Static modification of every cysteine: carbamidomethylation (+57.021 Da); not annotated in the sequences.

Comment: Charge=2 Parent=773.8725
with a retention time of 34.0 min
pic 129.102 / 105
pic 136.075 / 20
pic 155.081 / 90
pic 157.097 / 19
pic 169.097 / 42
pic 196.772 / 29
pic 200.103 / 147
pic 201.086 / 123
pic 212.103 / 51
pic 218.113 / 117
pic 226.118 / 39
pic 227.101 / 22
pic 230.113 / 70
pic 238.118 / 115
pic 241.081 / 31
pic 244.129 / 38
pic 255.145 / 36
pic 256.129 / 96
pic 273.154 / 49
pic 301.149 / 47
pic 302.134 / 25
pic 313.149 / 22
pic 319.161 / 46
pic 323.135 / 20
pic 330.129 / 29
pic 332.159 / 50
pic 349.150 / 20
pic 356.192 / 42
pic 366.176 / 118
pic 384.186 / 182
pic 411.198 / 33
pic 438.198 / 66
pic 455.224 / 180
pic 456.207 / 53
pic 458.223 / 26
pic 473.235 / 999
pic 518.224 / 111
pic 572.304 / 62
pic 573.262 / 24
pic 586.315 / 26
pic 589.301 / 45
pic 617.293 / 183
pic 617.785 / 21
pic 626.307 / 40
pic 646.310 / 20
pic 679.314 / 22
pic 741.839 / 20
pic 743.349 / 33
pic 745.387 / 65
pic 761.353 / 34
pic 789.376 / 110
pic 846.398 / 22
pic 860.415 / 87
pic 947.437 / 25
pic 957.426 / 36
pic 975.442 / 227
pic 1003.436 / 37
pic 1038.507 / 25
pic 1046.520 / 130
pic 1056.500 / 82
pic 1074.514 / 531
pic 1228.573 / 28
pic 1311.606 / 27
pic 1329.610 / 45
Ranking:
1. VDDKPAYGEVPGTQA (prob. 0.99)
Modifications: none
Elemental formula: C67H103N17O25
Explained intensity: 78%
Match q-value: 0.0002
From protein: Uncharacterized protein (SMACR_00628, A0A8S8ZR78)
Position in protein: 58-72
Taxon: Sordaria macrospora
Cleavage: one end was not made by the enzyme
Stretches of unproven order: V1-D3, P5-A6, P11-G12, Q14-A15
Fragment assignments:
ion	m/z
immonium Y	136.075
internal PG	155.081
internal PA	169.097
y2-H2O+	200.103
y2-NH3+	201.086
internal TQ-H2O	212.103
y2+	218.113
internal TQ	230.113
internal PGT-H2O	238.118
internal DK	244.129
internal PGT	256.129
y3-H2O+	301.149
a3+	302.134
y3+	319.161
b3+	330.129
internal PAY	332.159
internal PGTQ	384.186
y5-H2O+	455.224
y5-NH3+	456.207
b4+	458.223
y5+	473.235
internal PAYGE	518.224
y6+	572.304
internal PAYGEV	617.293
b6+	626.307
b7+	789.376
b8+	846.398
b9-H2O+	957.426
b9+	975.442
a10+	1046.520
b10-H2O+	1056.500
b10+	1074.514
b12+	1228.573
b13-H2O+	1311.606

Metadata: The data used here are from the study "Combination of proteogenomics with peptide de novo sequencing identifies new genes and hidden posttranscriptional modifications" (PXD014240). The sample material stems from Sordaria macrospora. Experimental condition: strain: R19027 (wild type); genotype: wild type; genome: PRJNA391581; material: mycelium; time: 7 days; medium: BMM liquid medium; method: trypsin digestion, pH 8. Proteins were digested with trypsin.